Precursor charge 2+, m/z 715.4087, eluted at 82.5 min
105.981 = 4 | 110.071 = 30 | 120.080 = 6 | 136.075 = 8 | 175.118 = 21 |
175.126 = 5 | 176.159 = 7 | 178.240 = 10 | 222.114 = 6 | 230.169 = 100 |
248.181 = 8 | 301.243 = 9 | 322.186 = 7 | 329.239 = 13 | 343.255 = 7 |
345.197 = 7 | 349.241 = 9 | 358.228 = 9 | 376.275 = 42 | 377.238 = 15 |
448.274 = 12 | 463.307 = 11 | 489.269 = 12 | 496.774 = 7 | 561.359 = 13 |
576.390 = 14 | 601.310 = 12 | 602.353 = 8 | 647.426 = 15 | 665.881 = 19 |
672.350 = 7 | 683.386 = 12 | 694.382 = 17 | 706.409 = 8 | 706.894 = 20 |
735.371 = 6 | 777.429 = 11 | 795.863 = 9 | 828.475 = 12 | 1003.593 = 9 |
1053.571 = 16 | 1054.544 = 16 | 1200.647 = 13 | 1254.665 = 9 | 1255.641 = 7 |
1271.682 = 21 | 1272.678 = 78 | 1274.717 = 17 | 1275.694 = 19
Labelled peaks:
376.275  y1 +K[+229.1629]
1053.571  y7
377.238  b1 +[+229.1629]-F
448.274  b2 +A
561.359  b3 +L
777.429  b5 +SE
1054.544  b7 +YN
349.241  a1
706.409  prec-18(2+)
706.894  prec-17(2+)
120.080  immonium F
136.075  immonium Y
230.169  tag ion
Match: [+229.1629]-FALSEYNK[+229.1629]
Assignment confidence: probable, 95%
Other candidates: n/a
Mods: a TMT 6/10/11-plex tag on the N-terminus and a TMT 6/10/11-plex tag on K8; Chemical formula: C61[13C]8H106N12[15N]2O18; Monoisotopic mass: 1428.8019 Da; Error: +0.7 ppm; Explained intensity: 37%; Protein: Cystatin C (CST3, D5MTH1); Residues: 56-63; Order not fixed by the main ion series: S4-E5, Y6-N7

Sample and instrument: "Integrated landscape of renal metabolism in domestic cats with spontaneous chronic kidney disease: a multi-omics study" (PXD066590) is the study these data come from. This one is from Felis catus. Sample conditions: material: kidney medulla. Proteolysis was carried out with trypsin. The instrument used was Orbitrap Fusion Lumos.